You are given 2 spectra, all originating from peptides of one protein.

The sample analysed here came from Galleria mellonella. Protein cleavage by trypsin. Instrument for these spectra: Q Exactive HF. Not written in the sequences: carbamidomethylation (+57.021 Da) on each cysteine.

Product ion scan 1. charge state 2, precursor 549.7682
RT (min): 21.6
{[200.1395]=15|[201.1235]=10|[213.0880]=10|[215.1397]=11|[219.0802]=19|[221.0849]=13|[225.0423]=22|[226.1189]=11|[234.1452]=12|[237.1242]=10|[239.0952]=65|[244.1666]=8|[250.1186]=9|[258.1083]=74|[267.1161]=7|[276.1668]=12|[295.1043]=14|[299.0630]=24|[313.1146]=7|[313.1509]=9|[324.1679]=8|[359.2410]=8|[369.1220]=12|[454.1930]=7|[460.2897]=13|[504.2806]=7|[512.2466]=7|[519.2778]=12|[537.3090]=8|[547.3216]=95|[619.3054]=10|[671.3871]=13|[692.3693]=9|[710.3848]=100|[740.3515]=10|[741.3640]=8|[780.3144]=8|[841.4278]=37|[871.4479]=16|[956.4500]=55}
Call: AADMYSTALR 99%
Assigned peaks: 710.38: y(6), 547.32: y(5), 258.11: b(3), 956.45: y(8), 841.43: y(7), 460.29: y(4), 692.37: y(6)-H2O, 359.24: y(3)

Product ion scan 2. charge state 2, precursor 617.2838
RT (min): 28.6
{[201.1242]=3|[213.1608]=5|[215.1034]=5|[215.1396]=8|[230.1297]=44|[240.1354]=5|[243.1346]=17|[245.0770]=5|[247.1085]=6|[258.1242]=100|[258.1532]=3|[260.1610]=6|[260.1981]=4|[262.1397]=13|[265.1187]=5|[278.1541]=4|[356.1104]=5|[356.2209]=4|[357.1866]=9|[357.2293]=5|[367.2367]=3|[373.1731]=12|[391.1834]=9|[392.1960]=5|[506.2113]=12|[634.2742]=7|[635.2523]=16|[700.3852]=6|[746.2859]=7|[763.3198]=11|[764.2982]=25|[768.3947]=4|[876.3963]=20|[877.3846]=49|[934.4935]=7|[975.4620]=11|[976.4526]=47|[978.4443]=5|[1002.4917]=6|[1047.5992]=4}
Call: AWVLEEN[Deamidated]EDK 90%
Assigned peaks: 258.12: b(2), 877.38: y(7), 976.45: y(8), 230.13: a(2), 764.30: y(6), 243.13: LE internal, 635.25: y(5), 262.14: y(2), 506.21: y(4), 373.17: y(3)-H2O, 391.18: y(3), 215.14: LE-CO internal, 746.29: y(6)-H2O, 213.16: VL internal, 245.08: EN[Deamidated] internal

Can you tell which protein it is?
Basic juvenile hormone-suppressible protein 1 (LOC113509921, A0A6J1WF64).

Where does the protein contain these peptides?
AWVLEENEDK (70-79), AADMYSTALR (421-430).

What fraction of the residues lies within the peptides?
Coverage by residue: 20 of 752 (3%).